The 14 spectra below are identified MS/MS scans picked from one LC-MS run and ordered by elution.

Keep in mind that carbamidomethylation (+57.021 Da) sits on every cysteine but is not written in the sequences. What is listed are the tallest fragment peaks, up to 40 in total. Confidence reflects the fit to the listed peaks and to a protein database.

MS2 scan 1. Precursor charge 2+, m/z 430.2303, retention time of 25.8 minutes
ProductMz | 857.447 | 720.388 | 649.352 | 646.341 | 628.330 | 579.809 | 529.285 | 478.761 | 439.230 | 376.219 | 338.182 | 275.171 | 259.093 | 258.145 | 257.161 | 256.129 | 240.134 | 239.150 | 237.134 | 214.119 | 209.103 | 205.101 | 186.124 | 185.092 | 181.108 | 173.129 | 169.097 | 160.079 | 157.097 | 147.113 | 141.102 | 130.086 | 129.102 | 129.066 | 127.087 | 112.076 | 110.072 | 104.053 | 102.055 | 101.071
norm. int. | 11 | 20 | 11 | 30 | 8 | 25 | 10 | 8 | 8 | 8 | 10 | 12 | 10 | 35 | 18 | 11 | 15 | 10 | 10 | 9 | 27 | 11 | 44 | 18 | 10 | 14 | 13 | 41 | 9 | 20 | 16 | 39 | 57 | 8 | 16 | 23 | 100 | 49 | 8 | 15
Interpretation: NVEEIQK
Conf.: fairly high
Molecular formula: C36H62N10O14 | Calculated monoisotopic mass: 858.4447 Da | Mass error: +1.6 ppm | Order not fixed by the main ion series: N1-V2, E3-I5
Fragment matches: {"129.102": "y1-H2O", "186.124": "a2", "130.086": "y1-NH3", "258.145": "y2-NH3", "646.341": "y5", "147.113": "y1", "257.161": "y2-H2O", "101.071": "imm(Q)", "275.171": "y2", "214.119": "b2", "628.330": "y5-H2O", "102.055": "imm(E)"}
Looks chimeric with: MTTVHATTATQK/3 at m/z 430.56, with y3 376.219, y6 649.352, y7 720.388, y8 857.447

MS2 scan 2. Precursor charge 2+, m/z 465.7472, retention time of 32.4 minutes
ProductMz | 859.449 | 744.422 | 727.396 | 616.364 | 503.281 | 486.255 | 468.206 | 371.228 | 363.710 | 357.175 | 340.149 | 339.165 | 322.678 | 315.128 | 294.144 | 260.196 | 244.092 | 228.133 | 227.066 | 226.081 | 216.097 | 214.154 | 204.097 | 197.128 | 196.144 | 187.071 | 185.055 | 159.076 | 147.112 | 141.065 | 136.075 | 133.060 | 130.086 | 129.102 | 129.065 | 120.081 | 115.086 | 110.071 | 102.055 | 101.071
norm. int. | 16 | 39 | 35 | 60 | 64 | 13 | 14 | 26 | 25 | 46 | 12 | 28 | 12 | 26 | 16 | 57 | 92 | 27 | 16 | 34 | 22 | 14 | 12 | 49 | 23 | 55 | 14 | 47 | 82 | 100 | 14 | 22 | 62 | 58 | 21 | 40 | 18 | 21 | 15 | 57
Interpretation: ADQINEIK
Conf.: high
Molecular formula: C39H67N11O15 | Calculated monoisotopic mass: 929.4818 Da | Mass error: -2.1 ppm | Order not fixed by the main ion series: N5-E6
Fragment matches: {"244.092": "int. DQ", "147.112": "y1", "503.281": "y4", "130.086": "y1-NH3", "616.364": "y5", "129.102": "y1-H2O", "101.071": "imm(Q)", "260.196": "y2", "187.071": "b2", "159.076": "a2", "357.175": "int. DQI", "744.422": "y6", "727.396": "y6-NH3", "228.133": "int. IN", "315.128": "b3", "371.228": "y3-H2O", "363.710": "y6-H2O^2", "216.097": "int. DQ-CO", "859.449": "y7", "102.055": "imm(E)", "486.255": "y4-NH3"}

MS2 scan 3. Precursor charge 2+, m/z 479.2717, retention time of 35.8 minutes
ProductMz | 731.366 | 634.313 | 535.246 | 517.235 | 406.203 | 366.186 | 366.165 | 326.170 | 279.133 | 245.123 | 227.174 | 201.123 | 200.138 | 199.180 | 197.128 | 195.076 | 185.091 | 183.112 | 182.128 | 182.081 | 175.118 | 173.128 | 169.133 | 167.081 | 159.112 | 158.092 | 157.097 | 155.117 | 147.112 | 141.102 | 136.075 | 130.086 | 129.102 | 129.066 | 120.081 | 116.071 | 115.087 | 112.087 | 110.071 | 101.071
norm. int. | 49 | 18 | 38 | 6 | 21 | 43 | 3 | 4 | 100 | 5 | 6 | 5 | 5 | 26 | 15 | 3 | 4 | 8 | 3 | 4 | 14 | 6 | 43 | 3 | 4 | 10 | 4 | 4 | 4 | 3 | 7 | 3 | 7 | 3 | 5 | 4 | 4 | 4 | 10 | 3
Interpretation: IIPVEGSSR
Conf.: high
Molecular formula: C41H72N12O14 | Calculated monoisotopic mass: 956.5291 Da | Mass error: -0.3 ppm | Order not fixed by the main ion series: G6-S8
Fragment matches: {"731.366": "y7", "169.133": "int. PV-CO", "366.186": "y7^2", "535.246": "y5", "199.180": "a2", "406.203": "y4", "634.313": "y6", "197.128": "int. PV", "175.118": "y1", "158.092": "y1-NH3", "227.174": "b2", "517.235": "y5-H2O", "245.123": "y2-NH3", "326.170": "int. PVE", "112.087": "imm(R-NH3)"}

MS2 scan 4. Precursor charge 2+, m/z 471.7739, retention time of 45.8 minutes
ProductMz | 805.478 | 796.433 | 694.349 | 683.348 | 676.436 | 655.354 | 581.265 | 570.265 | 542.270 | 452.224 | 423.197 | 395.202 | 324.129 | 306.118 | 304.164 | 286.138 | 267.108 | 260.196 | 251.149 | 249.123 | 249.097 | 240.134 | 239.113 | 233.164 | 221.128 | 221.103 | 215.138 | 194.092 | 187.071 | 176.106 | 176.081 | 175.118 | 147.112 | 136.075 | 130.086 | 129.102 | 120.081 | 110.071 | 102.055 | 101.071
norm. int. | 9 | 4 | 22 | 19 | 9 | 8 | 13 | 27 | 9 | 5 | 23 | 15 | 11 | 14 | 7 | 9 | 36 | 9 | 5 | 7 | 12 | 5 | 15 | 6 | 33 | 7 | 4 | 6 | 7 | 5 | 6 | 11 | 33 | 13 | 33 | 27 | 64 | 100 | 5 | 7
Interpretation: HEGVFIIK
Conf.: high
Molecular formula: C45H71N11O11 | Calculated monoisotopic mass: 941.5335 Da | Mass error: -0.2 ppm | Order not fixed by the main ion series: none
Fragment matches: {"110.071": "imm(H)", "120.081": "imm(F)", "267.108": "b2", "130.086": "y1-NH3", "147.112": "y1", "570.265": "b5", "129.102": "y1-H2O", "423.197": "b4", "683.348": "b6", "395.202": "a4", "239.113": "a2", "306.118": "b3-H2O", "249.097": "b2-H2O", "324.129": "b3", "805.478": "y7", "260.196": "y2", "286.138": "int. EGV", "542.270": "a5", "676.436": "y6", "655.354": "a6", "304.164": "int. GVF", "187.071": "int. EG", "102.055": "imm(E)", "796.433": "b7"}

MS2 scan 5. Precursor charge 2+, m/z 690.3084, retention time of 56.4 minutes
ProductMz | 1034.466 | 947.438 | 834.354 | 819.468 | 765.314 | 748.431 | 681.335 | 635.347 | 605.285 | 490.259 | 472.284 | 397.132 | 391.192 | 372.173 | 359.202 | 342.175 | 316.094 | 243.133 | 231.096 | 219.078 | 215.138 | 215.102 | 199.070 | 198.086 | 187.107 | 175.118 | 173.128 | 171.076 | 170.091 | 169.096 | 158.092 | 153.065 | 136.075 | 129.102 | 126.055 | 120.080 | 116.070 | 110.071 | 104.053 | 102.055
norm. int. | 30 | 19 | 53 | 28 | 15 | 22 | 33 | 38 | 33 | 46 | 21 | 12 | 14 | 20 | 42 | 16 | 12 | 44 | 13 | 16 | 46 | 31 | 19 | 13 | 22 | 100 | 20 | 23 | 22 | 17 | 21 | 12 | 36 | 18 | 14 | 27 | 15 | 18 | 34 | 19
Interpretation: VDMSINDDVTDR
Conf.: high
Molecular formula: C54H90N16O24S | Calculated monoisotopic mass: 1378.6035 Da | Mass error: -0.9 ppm | Order not fixed by the main ion series: V1-D2, N6-D7, T10-D11
Fragment matches: {"175.118": "y1", "834.354": "y7", "490.259": "y4", "104.053": "imm(M)", "605.285": "y5", "215.102": "b2", "1034.466": "y9", "187.107": "a2", "158.092": "y1-NH3", "947.438": "y8", "391.192": "y3"}
Looks chimeric with: QSDTEAIYLPSR/2 at m/z 690.34, with y3 359.202, y4 472.284, y5 635.347, y6 748.431, y7 819.468

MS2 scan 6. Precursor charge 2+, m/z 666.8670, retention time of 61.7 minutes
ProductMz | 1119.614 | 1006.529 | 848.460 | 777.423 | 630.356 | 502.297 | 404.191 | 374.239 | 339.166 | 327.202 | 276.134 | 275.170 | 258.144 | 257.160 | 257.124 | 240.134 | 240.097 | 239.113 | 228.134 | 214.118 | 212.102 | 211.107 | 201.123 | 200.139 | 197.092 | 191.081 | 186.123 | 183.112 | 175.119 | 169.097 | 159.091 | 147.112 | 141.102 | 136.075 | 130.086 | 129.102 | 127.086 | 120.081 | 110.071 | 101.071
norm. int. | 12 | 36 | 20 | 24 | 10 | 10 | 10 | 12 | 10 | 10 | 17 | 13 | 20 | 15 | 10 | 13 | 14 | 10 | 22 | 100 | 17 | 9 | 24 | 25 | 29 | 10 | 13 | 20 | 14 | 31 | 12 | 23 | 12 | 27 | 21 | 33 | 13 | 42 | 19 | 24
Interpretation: VNLGTAFQQVQK
Conf.: high
Molecular formula: C59H97N17O18 | Calculated monoisotopic mass: 1331.7197 Da | Mass error: -0.2 ppm | Order not fixed by the main ion series: V1-N2, G4-T5
Fragment matches: {"214.118": "b2", "120.081": "imm(F)", "1006.529": "y9", "129.102": "y1-H2O", "197.092": "b2-NH3", "200.139": "int. NL-CO", "777.423": "y6", "101.071": "imm(Q)", "147.112": "y1", "228.134": "int. NL", "130.086": "y1-NH3", "848.460": "y7", "258.144": "y2-NH3", "276.134": "int. FQ", "257.160": "y2-H2O", "275.170": "y2", "186.123": "a2", "374.239": "y3", "1119.614": "y10", "502.297": "y4", "327.202": "b3", "257.124": "int. QQ", "404.191": "int. FQQ", "630.356": "y5"}

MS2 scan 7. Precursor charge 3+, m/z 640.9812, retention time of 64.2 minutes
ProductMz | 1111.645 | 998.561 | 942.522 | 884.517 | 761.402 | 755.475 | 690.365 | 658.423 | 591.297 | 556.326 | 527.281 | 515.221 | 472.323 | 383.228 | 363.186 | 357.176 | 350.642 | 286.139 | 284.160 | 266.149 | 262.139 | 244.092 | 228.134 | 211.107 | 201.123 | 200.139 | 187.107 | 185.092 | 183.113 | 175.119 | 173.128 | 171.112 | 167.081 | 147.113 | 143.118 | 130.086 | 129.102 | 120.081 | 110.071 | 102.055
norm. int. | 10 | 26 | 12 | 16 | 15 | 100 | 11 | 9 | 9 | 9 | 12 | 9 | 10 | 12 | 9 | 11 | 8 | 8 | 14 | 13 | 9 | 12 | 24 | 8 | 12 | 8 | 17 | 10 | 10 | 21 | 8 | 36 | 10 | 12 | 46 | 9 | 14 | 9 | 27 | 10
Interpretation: EEAHHNLESLAVDLTDK
Conf.: fairly high
Molecular formula: C81H129N23O31 | Calculated monoisotopic mass: 1919.9225 Da | Mass error: -0.4 ppm | Order not fixed by the main ion series: E1-L10, D13-L14
Fragment matches: {"110.071": "imm(H)", "761.402": "y7", "129.102": "y1-H2O", "147.113": "y1", "357.176": "int. NLE", "690.365": "y6", "102.055": "a1", "591.297": "y5", "130.086": "y1-NH3", "262.139": "y2", "515.221": "b9-H2O^2", "363.186": "y3", "350.642": "b6-H2O^2", "286.139": "int. AVD"}
Looks chimeric with: AVLNEPSVVVVR/2 at m/z 641.38, with b2 171.112, y1 175.119, y4 472.323, b5 527.281, y6 658.423, y7 755.475, y8 884.517, y9 998.561, y10 1111.645

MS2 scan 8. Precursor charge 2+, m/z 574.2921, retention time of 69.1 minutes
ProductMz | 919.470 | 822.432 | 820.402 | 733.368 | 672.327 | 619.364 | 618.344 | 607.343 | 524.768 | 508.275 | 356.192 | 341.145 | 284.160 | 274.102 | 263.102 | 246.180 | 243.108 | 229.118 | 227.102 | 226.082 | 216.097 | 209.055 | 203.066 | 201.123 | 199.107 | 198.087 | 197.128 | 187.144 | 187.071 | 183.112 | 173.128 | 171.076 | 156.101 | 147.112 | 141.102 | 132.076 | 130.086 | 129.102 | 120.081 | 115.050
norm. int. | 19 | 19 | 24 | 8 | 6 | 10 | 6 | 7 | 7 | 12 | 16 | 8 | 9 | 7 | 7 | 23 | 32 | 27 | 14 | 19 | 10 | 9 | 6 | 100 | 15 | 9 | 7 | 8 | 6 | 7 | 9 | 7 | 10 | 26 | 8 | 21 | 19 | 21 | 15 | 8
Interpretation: DIVSDAADTIK
Conf.: fairly high
Molecular formula: C48H82N12O20 | Calculated monoisotopic mass: 1146.5768 Da | Mass error: -6.3 ppm | Order not fixed by the main ion series: D1-I2, A6-I10
Fragment matches: {"201.123": "a2", "229.118": "b2", "147.112": "y1", "820.402": "y8", "129.102": "y1-H2O", "130.086": "y1-NH3", "919.470": "y9", "733.368": "y7", "274.102": "int. SDA", "618.344": "y6", "203.066": "int. SD", "187.071": "int. DA"}
Looks chimeric with: NQLTTNPENTVFDVK/3 at m/z 573.96, with b2 243.108, y2 246.180, b3 356.192, y4 508.275, y5 607.343, b6 672.327, y7 822.432

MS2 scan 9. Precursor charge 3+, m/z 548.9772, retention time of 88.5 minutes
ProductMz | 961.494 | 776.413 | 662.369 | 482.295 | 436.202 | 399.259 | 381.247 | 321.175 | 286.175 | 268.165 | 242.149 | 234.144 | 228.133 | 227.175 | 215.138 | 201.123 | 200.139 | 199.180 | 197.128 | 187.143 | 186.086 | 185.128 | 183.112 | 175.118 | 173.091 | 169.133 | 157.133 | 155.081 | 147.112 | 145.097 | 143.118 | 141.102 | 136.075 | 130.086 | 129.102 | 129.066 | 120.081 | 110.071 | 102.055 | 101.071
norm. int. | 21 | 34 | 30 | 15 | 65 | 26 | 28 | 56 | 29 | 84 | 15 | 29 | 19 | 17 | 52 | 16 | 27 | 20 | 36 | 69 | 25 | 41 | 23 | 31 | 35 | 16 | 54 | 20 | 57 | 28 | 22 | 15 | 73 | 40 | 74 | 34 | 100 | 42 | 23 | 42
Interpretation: IATLITAGQNLIDSSK
Conf.: high
Molecular formula: C71H125N19O25 | Calculated monoisotopic mass: 1643.9094 Da | Mass error: +0.2 ppm | Order not fixed by the main ion series: I1-A2, I5-A7, G8-Q9
Fragment matches: {"268.165": "b3-H2O", "129.102": "y1-H2O", "187.143": "int. TL-CO", "436.202": "y4", "147.112": "y1", "321.175": "y3", "157.133": "a2", "215.138": "int. TL", "101.071": "imm(Q)", "185.128": "b2", "130.086": "y1-NH3", "197.128": "int. TL-H2O", "173.091": "int. AT", "776.413": "y7", "129.066": "int. AG", "662.369": "y6", "234.144": "y2", "286.175": "b3", "381.247": "b4-H2O", "145.097": "int. AT-CO", "200.139": "int. NL-CO", "399.259": "b4", "186.086": "int. GQ", "961.494": "y9", "199.180": "int. LI-CO", "155.081": "int. AT-H2O", "228.133": "int. NL", "227.175": "int. LI"}

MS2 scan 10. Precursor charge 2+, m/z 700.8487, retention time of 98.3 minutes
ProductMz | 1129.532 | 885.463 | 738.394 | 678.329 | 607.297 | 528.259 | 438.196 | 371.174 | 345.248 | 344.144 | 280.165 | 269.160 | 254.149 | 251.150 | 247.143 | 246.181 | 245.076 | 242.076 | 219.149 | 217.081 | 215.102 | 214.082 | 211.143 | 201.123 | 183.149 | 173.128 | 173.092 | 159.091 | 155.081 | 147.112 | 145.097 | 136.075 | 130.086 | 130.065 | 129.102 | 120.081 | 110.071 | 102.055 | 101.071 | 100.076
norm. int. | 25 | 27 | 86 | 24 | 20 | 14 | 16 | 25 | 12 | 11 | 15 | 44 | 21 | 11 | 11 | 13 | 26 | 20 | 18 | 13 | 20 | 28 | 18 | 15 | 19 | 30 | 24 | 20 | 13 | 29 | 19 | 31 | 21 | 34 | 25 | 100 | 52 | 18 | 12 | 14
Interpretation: FVTDFIAGFNNR
Conf.: fairly high
Molecular formula: C65H93N17O18 | Calculated monoisotopic mass: 1399.6884 Da | Mass error: -4.0 ppm | Order not fixed by the main ion series: F1-V2, T3-I6, G8-R12
Fragment matches: {"120.081": "imm(F)", "678.329": "y6", "607.297": "y5", "219.149": "a2", "247.143": "b2"}

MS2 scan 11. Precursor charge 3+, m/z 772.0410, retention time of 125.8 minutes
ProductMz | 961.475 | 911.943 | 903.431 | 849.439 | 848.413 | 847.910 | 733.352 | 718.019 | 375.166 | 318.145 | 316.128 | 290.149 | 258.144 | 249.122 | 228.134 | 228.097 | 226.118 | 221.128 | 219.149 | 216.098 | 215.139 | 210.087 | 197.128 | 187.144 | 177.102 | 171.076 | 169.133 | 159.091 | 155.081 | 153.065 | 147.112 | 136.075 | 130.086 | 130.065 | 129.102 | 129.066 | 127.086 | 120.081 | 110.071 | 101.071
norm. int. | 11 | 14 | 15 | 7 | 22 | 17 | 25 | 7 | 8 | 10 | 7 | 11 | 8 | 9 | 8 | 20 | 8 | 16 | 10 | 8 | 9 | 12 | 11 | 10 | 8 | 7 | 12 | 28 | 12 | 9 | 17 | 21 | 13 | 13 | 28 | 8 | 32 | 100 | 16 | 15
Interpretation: GSTFVQGFLDSQWKPGMTAEK
Conf.: fairly high
Molecular formula: C104H156N26O32S | Calculated monoisotopic mass: 2313.1100 Da | Mass error: -3.8 ppm | Order not fixed by the main ion series: G1-F4, G7-K14, P15-E20
Fragment matches: {"120.081": "imm(F)", "127.086": "int. PG-CO", "159.091": "imm(W)", "129.102": "y1-H2O", "733.352": "y7", "848.413": "y15^2+i", "228.097": "b3-H2O", "147.112": "y1", "847.910": "y15^2", "221.128": "int. TF-CO", "903.431": "y16-NH3^2", "101.071": "imm(Q)", "911.943": "y16^2", "130.086": "y1-NH3", "155.081": "int. PG", "961.475": "y17^2", "249.122": "int. TF", "216.098": "int. SQ", "375.166": "b4-H2O", "228.134": "int. VQ", "258.144": "y2-H2O"}

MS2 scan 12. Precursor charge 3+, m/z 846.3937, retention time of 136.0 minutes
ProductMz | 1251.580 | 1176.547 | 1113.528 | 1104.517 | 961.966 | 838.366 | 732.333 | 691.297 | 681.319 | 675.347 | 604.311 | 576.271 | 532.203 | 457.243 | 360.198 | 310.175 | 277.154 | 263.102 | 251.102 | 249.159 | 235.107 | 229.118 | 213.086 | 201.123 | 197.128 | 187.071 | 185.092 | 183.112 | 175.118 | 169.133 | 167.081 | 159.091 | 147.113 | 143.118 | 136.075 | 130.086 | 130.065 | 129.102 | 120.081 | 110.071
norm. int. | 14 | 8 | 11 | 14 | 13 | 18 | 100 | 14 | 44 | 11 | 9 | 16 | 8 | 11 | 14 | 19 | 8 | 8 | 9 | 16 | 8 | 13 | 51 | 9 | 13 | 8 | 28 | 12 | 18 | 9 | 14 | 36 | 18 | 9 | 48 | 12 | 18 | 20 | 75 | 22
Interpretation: YLADWIIDGEPPSELFDTDANR
Conf.: fairly high
Molecular formula: C114H165N27O39 | Calculated monoisotopic mass: 2536.1758 Da | Mass error: -6.5 ppm | Order not fixed by the main ion series: Y1-L2, A3-E10, P11-L15, T18-D19, A20-N21
Fragment matches: {"120.081": "imm(F)", "136.075": "imm(Y)", "681.319": "y12^2", "159.091": "imm(W)", "175.118": "y1", "838.366": "y7", "249.159": "a2", "576.271": "y5", "691.297": "y6", "360.198": "y3", "277.154": "b2", "1176.547": "b10"}

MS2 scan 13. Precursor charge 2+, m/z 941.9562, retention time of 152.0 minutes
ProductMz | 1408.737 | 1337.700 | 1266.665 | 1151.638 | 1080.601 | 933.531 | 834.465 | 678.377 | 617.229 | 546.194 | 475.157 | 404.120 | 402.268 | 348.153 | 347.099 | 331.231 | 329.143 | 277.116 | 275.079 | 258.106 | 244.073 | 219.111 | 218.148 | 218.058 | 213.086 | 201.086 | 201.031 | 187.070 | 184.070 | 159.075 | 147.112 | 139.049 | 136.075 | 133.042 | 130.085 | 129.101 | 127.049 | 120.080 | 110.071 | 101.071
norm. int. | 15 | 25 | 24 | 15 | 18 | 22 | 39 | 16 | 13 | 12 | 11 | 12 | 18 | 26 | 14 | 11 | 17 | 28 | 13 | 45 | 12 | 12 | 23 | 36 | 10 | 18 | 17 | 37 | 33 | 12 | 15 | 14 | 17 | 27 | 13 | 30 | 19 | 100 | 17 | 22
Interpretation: GCGEAAADAFVGVFEALAK
Conf.: high
Molecular formula: C83H127N21O27S | Calculated monoisotopic mass: 1881.8931 Da | Mass error: +2.5 ppm | Order not fixed by the main ion series: G1-C2, G12-V13, F14-E15
Fragment matches: {"120.080": "imm(F)", "258.106": "int. GEA", "834.465": "y8", "187.070": "int. GE", "218.058": "b2", "129.101": "y1-H2O", "277.116": "int. FE", "133.042": "imm(C(cam))", "348.153": "int. FEA", "1337.700": "y13", "1266.665": "y12", "218.148": "y2", "933.531": "y9", "201.086": "int. EA", "1080.601": "y10", "402.268": "y4", "329.143": "int. GEAA", "678.377": "y6", "1408.737": "y14", "147.112": "y1", "1151.638": "y11", "347.099": "int. CGE", "275.079": "b3", "617.229": "b7", "130.085": "y1-NH3", "546.194": "b6", "219.111": "int. AF", "404.120": "b4", "159.075": "int. GE-CO", "331.231": "y3", "475.157": "b5"}

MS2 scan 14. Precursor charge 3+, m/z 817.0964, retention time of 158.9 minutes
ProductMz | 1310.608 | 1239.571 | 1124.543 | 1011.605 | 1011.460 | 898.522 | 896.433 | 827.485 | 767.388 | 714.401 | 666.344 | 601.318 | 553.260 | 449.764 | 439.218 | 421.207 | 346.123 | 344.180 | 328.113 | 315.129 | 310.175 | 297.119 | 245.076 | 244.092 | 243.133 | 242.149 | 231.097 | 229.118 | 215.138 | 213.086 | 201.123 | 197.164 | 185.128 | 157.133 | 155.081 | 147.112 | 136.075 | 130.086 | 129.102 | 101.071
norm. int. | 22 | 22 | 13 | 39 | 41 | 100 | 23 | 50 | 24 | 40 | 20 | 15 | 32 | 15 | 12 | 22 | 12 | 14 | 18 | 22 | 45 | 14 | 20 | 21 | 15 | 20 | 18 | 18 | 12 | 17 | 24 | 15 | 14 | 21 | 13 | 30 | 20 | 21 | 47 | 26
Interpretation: KLETELLAIQADLDETLNEYK
Conf.: high
Molecular formula: C108H177N25O39 | Calculated monoisotopic mass: 2448.2636 Da | Mass error: +1.6 ppm | Order not fixed by the main ion series: K1-E5
Fragment matches: {"898.522": "b8", "827.485": "b7", "129.102": "y1-H2O", "310.175": "y2", "1011.460": "y8", "714.401": "b6", "1011.605": "b9", "553.260": "y4", "147.112": "y1", "101.071": "imm(Q)", "201.123": "int. DL-CO", "767.388": "y6", "896.433": "y7", "1239.571": "y10", "1310.608": "y11", "421.207": "y3-H2O", "315.129": "int. QAD", "244.092": "int. NE", "157.133": "int. LA-CO", "130.086": "y1-NH3", "136.075": "imm(Y)", "242.149": "int. IQ", "245.076": "int. DE", "666.344": "y5", "231.097": "int. ET", "328.113": "int. DET-H2O", "229.118": "int. DL", "213.086": "int. ET-H2O", "449.764": "b8^2", "601.318": "b5", "243.133": "int. LE", "344.180": "int. LET", "185.128": "int. LA", "1124.543": "y9", "346.123": "int. DET", "439.218": "y3", "215.138": "int. TL"}

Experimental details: Taxonomy: Brugia malayi. Sample conditions: material: microfilariae; time: microfilariae; treatment: PNGase F deglycosylation in 18O water; extract: total tryptic peptides (no enrichment). Proteins were cut into peptides with trypsin. The instrument was Q Exactive, and the fragmentation method was HCD.